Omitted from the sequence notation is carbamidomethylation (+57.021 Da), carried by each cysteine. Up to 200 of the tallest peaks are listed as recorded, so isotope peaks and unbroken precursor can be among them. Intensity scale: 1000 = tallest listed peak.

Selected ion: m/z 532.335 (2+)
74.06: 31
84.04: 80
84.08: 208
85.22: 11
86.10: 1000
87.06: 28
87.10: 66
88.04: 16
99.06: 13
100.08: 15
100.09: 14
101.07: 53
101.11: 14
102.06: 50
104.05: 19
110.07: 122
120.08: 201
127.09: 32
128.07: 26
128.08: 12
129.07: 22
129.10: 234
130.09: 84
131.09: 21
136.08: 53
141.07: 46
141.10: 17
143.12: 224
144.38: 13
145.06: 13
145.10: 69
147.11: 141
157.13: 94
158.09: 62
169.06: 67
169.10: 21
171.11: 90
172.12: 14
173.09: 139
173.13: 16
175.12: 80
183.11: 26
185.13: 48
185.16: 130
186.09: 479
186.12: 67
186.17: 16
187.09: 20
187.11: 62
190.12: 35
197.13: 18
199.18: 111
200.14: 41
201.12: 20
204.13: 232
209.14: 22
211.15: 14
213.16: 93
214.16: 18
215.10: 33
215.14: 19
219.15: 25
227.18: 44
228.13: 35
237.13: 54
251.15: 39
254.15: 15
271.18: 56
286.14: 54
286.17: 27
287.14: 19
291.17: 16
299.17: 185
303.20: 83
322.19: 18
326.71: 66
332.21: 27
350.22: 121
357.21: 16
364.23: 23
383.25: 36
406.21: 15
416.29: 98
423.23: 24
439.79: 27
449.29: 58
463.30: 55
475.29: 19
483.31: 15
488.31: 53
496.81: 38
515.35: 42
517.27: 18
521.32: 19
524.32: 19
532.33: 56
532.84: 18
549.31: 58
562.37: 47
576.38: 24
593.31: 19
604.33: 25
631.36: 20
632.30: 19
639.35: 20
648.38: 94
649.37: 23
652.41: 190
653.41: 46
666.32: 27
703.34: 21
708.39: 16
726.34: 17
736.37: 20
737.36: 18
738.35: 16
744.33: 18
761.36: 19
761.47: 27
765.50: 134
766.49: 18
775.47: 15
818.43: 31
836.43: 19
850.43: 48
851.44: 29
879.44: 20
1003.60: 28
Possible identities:
  ANIIHVIVGK - 0.99
Molecular formula: C49H86N14O12
Explained intensity: 66%
Cleavages seen: 9 of 9
Protein's organism: Pseudoramibacter alactolyticus
Neutral mass: 1062.655 Da
Labelled peaks:
ion	m/z
y(1) +K	147.11
y(2) +G	204.13
y(3) +V	303.20
y(4) +I	416.29
y(5) +V	515.35
y(6) +H	652.41
y(6)^2+	326.71
y(7) +I	765.50
y(7)^2+	383.25
y(8)^2+ +I	439.79
y(9)^2+ +N	496.81
b(2) +AN	186.09
b(3) +I	299.17
b(5) +IH	549.31
b(6) +V	648.38
b(7) +I	761.47
y(1)-H2O	129.10
y(1)-NH3	130.09
y(2)-H2O	186.12
y(2)-NH3	187.11
y(3)-NH3	286.17
b(2)-NH3	169.06
b(6)-NH3	631.36
a(2)	158.09
a(3)	271.18
a(5)	521.32
precursor^2+	532.33
int(VI-CO)	185.16
int(II-CO)	199.18
int(NI-CO)	200.14
int(HV-CO)	209.14
int(VI)	213.16
int(II)	227.18
int(NI)	228.13
int(HV)	237.13
int(IH)	251.15
int(IHV)	350.22
int(IIH)	364.23
int(HVIV)	449.29
int(IIHV)	463.30
K-NH3 immonium	84.08
L/I immonium	86.10
N immonium	87.06
K immonium	101.11
H immonium	110.07
L/I immonium M+1	87.10
int(VI-CO) M+1	186.17
b(2) M+1	187.09
int(VI) M+1	214.16
y(6) M+1	653.41

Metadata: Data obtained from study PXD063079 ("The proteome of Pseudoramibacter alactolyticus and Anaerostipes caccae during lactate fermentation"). The study's record names Anaerostipes caccae and Pseudoramibacter alactolyticus. The sample: material: cells; time: mid-exponential phase. Protease: trypsin. Note that the data were acquired on Q Exactive with HCD fragmentation.